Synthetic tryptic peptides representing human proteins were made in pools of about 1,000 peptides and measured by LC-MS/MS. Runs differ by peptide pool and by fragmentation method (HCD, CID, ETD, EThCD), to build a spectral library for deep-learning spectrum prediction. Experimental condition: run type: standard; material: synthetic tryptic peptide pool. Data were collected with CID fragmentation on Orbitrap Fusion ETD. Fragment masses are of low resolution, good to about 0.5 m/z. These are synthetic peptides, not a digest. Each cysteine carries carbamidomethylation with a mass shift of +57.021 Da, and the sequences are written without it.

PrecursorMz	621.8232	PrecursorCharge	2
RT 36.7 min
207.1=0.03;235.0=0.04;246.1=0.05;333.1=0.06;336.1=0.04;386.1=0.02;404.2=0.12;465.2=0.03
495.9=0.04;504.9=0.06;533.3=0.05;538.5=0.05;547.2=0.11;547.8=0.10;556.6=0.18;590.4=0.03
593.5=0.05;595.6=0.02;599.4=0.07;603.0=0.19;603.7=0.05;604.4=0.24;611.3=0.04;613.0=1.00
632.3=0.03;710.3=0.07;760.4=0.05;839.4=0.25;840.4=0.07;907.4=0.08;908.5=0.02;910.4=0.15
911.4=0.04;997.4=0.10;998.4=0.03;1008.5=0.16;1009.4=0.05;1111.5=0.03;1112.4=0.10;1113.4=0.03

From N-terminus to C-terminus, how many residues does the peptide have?
11 residues.

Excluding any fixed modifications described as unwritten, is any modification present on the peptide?
The answer is no.

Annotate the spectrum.
246.1	y2 +NL
333.1	y3 +S
404.2	y4 +A
533.3	y5 +E
632.3	y6 +V
760.4	y7 +K
907.4	y8 +F
1008.5	y9 +T
504.9	y9^2
235.0	b2 +AY
336.1	b3 +T
611.3	b5 +FK
710.3	b6 +V
839.4	b7 +E
910.4	b8 +A
997.4	b9 +S
1111.5	b10 +N
556.6	b10^2
386.1	y4-18
465.2	b4-18
547.2	b10-18^2
207.1	a2
613.0	precursor-18^2
840.4	b7 13C
908.5	y8 13C
911.4	b8 13C
998.4	b9 13C
1009.4	y9 13C

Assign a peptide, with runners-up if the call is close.
AYTFKVEASNL
Probability correct: 99%